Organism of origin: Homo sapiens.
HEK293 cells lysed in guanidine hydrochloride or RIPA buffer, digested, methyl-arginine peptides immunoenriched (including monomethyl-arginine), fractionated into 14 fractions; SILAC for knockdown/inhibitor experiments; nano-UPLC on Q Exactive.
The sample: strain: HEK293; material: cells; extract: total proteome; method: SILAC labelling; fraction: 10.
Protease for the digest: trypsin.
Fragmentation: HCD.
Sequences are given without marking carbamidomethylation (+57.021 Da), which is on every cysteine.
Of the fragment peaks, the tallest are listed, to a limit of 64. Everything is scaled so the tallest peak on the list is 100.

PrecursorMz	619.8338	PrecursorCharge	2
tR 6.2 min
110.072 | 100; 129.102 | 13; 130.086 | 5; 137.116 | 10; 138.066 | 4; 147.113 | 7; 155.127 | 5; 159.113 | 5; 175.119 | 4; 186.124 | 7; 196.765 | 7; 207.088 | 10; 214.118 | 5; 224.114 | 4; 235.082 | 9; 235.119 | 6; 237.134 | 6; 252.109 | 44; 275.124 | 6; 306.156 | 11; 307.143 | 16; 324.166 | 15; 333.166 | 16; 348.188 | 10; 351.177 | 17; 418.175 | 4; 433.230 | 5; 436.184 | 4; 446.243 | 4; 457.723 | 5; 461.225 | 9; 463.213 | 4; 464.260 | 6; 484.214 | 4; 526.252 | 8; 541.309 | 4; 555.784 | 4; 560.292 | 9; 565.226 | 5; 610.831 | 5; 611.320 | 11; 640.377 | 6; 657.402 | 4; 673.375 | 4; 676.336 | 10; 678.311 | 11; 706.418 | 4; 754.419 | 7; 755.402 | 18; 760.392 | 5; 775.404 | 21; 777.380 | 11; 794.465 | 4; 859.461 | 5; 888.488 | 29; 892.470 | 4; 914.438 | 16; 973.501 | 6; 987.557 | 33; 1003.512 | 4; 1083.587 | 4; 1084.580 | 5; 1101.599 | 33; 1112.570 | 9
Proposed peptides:
1) HNVIVGRN[Deamidated]GSGK - 0.99
Modified residues: deamidation on N8
Theoretical neutral mass: 1237.6527 Da
Precursor mass error: +0.3 ppm
Intensity explained: 59%
Stretches of unproven order: G6-R7, G9-G11
Peak annotations: 110.072 Imm-H | 129.102 y1-H2O+ | 130.086 y1-NH3+ | 147.113 y1+ | 186.124 y2-H2O+ | 214.118 int(NV) | 224.114 a2+ | 235.082 b2-NH3+ | 252.109 b2+ | 333.166 b3-H2O+ | 348.188 y4+ | 351.177 b3+ | 446.243 b8++ | 463.213 y5+ | 464.260 b4+ | 610.831 prec-H2O++ | 611.320 prec-NH3++ | 676.336 y7+ | 775.404 y8+ | 888.488 y9+ | 987.557 y10+ | 1083.587 y11-H2O+ | 1084.580 y11-NH3+ | 1101.599 y11+